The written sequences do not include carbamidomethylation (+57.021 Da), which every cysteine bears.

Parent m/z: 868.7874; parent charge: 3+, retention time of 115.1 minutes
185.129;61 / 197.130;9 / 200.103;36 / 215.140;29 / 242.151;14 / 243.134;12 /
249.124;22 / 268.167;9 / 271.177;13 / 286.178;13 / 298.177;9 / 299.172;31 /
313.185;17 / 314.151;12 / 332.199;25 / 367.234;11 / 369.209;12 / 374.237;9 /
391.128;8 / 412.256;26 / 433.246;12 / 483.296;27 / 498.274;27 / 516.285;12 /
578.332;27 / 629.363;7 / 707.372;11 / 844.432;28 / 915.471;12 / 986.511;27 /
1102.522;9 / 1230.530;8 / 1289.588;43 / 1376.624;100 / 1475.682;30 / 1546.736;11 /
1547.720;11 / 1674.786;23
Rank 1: ALFTTIAVLGAAVSGMDAAHEGFQVK (99%)
Modifications: none; Calculated mass: 2603.3418 Da; Error: -0.5 ppm; Intensity explained: 76%; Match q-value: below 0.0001; Measured neutral mass: 2603.340 Da; Order taken from the database: A1-L2, T5-L9, G10-A11, G15-D17, G22-F23, Q24-K26
Fragment matches: 185.129 is b2, 197.130 is int. TI-H2O, 200.103 is int. GAA, 215.140 is int. TI, 242.151 is int. LGA, 249.124 is int. FT, 268.167 is int. TIA-H2O, 286.178 is int. TIA, 299.172 is int. GAAV, 332.199 is b3, 374.237 is y3, 391.128 is int. SGMD, 433.246 is b4, 516.285 is b5-H2O, 578.332 is y5, 629.363 is b6-H2O, 707.372 is y6, 844.432 is y7, 915.471 is y8, 986.511 is y9, 1289.588 is y12, 1376.624 is y13, 1475.682 is y14, 1546.736 is y15, 1674.786 is y17

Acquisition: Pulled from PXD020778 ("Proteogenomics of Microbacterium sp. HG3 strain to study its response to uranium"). The analysed material came from Microbacterium sp. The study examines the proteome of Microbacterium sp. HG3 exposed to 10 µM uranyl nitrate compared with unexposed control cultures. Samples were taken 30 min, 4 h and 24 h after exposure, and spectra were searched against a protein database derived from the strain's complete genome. Proteins were subjected to digestion with trypsin. MS instrument: Q Exactive HF.